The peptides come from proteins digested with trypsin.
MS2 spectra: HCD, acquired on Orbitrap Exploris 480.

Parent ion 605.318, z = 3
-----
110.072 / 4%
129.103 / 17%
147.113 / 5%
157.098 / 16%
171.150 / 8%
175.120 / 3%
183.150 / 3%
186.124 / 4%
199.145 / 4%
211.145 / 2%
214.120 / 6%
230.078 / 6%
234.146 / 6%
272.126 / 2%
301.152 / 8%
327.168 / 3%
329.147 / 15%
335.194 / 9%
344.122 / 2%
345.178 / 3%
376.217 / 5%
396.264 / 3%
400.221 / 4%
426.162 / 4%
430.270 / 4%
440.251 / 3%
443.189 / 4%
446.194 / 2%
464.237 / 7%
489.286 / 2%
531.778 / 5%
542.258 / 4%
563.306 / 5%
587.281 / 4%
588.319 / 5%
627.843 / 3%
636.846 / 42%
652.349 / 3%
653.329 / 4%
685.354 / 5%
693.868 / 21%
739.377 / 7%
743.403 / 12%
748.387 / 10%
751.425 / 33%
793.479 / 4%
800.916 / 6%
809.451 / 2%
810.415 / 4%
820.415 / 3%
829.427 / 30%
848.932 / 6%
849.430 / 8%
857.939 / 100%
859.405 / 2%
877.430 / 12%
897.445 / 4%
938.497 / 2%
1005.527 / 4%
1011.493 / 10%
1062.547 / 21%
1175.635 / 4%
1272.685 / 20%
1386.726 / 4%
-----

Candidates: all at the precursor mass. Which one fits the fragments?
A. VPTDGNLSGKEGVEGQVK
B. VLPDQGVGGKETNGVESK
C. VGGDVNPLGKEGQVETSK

The answer is C, VGGDVNPLGKEGQVETSK. Count the b and y ions that match: 2 for A, 3 for B and 24 for C.

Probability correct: 99%
Identified fragments: y17++ (857.939) | y12++ (636.846) | y16++ (829.427) | y13++ (693.868) | y10 (1062.547) | y12 (1272.685) | a2 (129.103) | b2 (157.098) | b4 (329.147) | y8 (877.430) | y14++ (743.403) | y7 (748.387) | y3 (335.194) | y17-NH3++ (849.430) | a4 (301.152) | y4 (464.237) | b3 (214.120) | y17-H2O++ (848.932) | y2 (234.146) | int(GGD) (230.078) | y15++ (800.916) | y13-NH3++ (685.354) | y10++ (531.778) | y1 (147.113) | y5 (563.306) | y11++ (588.319) | y9 (1005.527) | y11 (1175.635) | y13 (1386.726) | a3 (186.124) | b6 (542.258) | int(PL-CO) (183.150) | int(PLGK) (396.264) | y12-H2O++ (627.843) | y16-H2O++ (820.415) | int(PL) (211.145) | int(GDV) (272.126)